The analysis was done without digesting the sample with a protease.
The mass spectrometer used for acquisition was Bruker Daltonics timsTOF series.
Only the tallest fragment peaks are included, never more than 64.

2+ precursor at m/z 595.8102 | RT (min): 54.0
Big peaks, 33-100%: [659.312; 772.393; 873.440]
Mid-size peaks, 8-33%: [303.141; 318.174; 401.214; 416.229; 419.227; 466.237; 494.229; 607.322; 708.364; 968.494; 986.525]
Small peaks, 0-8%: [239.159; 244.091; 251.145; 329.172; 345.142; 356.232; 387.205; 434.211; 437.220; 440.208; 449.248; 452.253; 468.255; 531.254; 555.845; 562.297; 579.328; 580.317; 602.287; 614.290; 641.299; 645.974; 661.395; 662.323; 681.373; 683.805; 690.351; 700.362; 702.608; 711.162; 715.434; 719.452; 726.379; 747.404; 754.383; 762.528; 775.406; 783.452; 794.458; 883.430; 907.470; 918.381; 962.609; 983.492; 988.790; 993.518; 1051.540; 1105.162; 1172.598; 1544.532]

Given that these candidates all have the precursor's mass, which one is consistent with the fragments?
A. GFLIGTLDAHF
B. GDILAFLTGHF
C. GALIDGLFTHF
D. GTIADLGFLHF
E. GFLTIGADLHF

Option: E; peptide: GFLTIGADLHF.

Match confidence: very high
Peaks accounted for: int. GAD (244.091); int. LH (251.145); y2+ (303.141); b3+ (318.174); b4-H2O+ (401.214); y3+ (416.229); b4+ (419.227); y8++ (437.220); y4+ (531.254); y5+ (602.287); y6-H2O+ (641.299); y6+ (659.312); a8+ (747.404); y7-H2O+ (754.383); y7+ (772.393); b8+ (775.406); y8+ (873.440); y9-H2O+ (968.494); y9+ (986.525)